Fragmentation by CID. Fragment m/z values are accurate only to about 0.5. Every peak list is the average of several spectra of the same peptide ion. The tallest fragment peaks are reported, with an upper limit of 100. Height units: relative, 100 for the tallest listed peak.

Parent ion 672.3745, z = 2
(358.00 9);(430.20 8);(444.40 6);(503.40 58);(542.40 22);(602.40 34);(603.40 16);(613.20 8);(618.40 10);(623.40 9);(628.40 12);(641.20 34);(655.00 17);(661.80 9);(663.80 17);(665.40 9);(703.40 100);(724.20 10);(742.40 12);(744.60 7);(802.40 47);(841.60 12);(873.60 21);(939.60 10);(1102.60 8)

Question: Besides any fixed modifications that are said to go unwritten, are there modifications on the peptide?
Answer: No modifications to list.

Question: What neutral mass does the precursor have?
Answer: Taking the proton mass 1.00728 off the m/z and then multiplying by 2 gives 1342.734 Da.

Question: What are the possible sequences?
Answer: IEDIAVTVPASTK, 0.99

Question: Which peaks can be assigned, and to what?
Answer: 503.40 is y5; 602.40 is y6; 703.40 is y7; 802.40 is y8; 873.60 is y9; 358.00 is b3; 542.40 is b5; 641.20 is b6; 742.40 is b7; 841.60 is b8; 623.40 is b6-H2O; 603.40 is y6 iso1